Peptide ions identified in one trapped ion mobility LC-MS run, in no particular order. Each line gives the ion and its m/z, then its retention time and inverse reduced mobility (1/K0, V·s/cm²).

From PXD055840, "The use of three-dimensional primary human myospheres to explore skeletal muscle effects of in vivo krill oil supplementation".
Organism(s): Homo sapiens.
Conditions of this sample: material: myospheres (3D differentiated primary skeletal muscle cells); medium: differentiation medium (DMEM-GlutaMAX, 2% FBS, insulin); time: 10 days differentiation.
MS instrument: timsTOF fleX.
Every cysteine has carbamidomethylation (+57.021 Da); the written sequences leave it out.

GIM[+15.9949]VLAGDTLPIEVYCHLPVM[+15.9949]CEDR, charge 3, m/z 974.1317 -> 1/K0 0.987, RT 37.8 min
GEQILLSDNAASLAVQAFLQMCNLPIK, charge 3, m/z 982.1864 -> 1/K0 1.163, RT 42.1 min
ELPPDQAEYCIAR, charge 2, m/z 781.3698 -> 1/K0 0.989, RT 21.8 min
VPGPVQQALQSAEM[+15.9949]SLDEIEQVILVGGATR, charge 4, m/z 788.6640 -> 1/K0 0.977, RT 42.2 min
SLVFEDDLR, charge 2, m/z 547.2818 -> 1/K0 0.859, RT 28.4 min
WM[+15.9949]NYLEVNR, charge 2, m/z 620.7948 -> 1/K0 0.898, RT 25.0 min
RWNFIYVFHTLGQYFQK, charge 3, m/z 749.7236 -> 1/K0 0.961, RT 41.8 min
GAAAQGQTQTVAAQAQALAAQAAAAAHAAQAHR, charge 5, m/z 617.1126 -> 1/K0 0.861, RT 33.8 min
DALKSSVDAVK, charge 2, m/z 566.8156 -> 1/K0 0.877, RT 12.6 min
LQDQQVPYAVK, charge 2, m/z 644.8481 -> 1/K0 0.906, RT 17.9 min
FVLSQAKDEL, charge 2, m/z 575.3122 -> 1/K0 0.878, RT 26.6 min
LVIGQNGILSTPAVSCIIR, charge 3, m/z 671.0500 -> 1/K0 0.962, RT 37.0 min
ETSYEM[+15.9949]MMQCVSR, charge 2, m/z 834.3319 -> 1/K0 1.013, RT 26.5 min
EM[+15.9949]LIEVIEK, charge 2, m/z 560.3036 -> 1/K0 0.864, RT 27.0 min
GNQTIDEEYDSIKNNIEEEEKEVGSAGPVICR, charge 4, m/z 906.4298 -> 1/K0 1.071, RT 34.8 min
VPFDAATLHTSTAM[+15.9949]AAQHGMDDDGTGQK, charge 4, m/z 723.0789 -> 1/K0 0.924, RT 21.2 min
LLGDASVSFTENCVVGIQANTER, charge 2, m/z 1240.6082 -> 1/K0 1.257, RT 33.5 min
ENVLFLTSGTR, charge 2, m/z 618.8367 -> 1/K0 0.907, RT 35.1 min
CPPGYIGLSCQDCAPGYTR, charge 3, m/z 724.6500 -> 1/K0 0.952, RT 24.9 min
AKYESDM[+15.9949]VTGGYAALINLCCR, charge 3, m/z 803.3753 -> 1/K0 1.022, RT 31.2 min
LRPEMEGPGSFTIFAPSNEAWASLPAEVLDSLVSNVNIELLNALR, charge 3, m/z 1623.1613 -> 1/K0 1.264, RT 42.2 min
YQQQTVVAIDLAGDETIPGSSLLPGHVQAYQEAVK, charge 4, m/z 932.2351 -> 1/K0 1.093, RT 36.3 min
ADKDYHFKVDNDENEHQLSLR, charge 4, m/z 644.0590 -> 1/K0 0.881, RT 16.7 min
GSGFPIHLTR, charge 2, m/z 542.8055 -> 1/K0 0.859, RT 22.7 min
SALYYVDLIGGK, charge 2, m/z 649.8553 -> 1/K0 0.922, RT 34.6 min
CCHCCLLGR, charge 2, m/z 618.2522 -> 1/K0 0.893, RT 11.4 min
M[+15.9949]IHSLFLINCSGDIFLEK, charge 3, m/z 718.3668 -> 1/K0 0.883, RT 36.9 min